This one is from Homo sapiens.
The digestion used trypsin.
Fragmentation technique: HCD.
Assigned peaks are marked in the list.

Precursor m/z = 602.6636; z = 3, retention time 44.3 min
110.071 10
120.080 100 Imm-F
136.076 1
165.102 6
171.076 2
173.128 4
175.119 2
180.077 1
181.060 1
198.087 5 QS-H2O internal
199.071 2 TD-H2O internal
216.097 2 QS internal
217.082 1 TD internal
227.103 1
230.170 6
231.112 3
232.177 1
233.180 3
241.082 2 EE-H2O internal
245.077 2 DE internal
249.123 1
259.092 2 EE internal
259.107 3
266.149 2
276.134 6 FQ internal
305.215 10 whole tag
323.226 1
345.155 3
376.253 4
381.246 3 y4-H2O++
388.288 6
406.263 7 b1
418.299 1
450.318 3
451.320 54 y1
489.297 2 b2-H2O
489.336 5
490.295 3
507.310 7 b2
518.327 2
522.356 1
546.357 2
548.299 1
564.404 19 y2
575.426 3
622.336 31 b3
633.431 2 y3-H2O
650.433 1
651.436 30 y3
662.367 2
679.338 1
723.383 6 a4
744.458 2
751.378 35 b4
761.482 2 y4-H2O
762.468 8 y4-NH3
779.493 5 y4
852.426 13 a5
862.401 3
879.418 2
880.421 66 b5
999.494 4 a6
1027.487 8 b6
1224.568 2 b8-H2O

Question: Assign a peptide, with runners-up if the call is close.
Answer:
1. [+304.2071]-TTDEEFQSLK[+304.2071]	99%